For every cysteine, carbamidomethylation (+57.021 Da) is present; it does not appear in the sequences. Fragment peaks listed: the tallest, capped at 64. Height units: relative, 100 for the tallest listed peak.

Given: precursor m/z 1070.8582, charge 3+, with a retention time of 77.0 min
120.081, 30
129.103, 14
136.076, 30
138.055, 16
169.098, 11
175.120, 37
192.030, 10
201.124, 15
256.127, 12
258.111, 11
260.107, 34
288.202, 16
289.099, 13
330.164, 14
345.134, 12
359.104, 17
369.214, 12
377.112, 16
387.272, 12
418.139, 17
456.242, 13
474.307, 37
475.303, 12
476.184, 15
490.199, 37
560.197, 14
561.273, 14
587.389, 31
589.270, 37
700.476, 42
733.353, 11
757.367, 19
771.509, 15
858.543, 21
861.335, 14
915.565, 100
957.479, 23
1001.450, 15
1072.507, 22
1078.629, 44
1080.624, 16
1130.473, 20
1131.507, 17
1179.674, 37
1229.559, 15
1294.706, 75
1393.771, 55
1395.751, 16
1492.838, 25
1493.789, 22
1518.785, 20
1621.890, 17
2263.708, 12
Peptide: VCSELPASISQECQEVVDTYGSAILSVLR [99%]
Precursor mass error: -1.8 ppm; Explained intensity: 72%; From protein: Prosaposin (PSAP, A0A5F9CCM3); Location: 345-373; Residues the ladder does not order: V1-C2, S3-E4, P6-A7, S8-I9, S10-Q14
Fragment annotation: 175.120 is y1+; 288.202 is y2+; 387.272 is y3+; 474.307 is y4+; 587.389 is y5+; 700.476 is y6+; 771.509 is y7+; 858.543 is y8+; 915.565 is y9+; 1078.629 is y10+; 1179.674 is y11+; 1294.706 is y12+; 1393.771 is y13+; 1492.838 is y14+; 1621.890 is y15+; 260.107 is b2+; 476.184 is b4+; 589.270 is b5+; 757.367 is b7+; 957.479 is b9+; 561.273 is a5+; 169.098 is int(PA); 201.124 is int(SI); 258.111 is int(QE); 289.099 is int(CQ); 359.104 is int(CSE-H2O); 369.214 is int(LPAS); 377.112 is int(CSE); 418.139 is int(QEC); 490.199 is int(CSEL); 136.076 is Y immonium

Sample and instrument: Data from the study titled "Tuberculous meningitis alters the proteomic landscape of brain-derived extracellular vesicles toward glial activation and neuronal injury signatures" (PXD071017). Organism(s): Oryctolagus cuniculus. Sample details: material: brain-derived extracellular vesicles. Enzymatic digestion was performed using trypsin. Note that the instrument was Orbitrap Exploris 240.